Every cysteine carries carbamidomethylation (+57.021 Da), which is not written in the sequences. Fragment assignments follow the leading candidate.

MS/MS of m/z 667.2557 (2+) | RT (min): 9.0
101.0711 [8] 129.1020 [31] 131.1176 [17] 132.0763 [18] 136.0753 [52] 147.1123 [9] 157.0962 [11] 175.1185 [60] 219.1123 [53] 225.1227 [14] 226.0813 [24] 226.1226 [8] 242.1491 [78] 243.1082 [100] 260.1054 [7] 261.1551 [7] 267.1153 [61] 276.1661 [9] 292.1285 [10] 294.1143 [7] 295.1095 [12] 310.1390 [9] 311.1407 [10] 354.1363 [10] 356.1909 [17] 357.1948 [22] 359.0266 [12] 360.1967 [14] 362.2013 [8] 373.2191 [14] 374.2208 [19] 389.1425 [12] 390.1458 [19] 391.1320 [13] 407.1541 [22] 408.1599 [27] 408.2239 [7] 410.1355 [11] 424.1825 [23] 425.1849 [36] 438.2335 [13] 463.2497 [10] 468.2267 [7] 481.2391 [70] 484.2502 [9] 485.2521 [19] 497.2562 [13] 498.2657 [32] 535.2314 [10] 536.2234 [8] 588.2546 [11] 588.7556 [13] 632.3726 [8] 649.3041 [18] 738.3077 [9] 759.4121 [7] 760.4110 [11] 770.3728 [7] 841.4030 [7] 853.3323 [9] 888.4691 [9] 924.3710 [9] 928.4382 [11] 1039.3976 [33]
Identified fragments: y1 +K = 147.11; y4 +GAS = 362.20; y5 +T = 463.25; y7 +CD = 738.31; y8 +D = 853.33; y9 +A = 924.37; y10 +D = 1039.40; b2 +YM = 295.11; b3 +D = 410.14; y1-18 = 129.10; a2 = 267.12; immonium Y = 136.08
Best hit: YMDADCDTGASK 0.99
PTMs: only the fixed ones
Formula: C52H80N14O23S2
Explained intensity: 20%
Bond coverage: 7 of 11
Stretches of unproven order: Y1-M2, C6-D7, G9-S11

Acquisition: The biological material was derived from Arabidopsis thaliana. Experimental condition: material: anthers; time: flower stage 12-15; genotype: QQS overexpression (35S:QQS-GFP); extract: anti-GFP immunoprecipitation. Proteins were digested with trypsin. For these measurements the instrument was LTQ and fragmentation was done by HCD.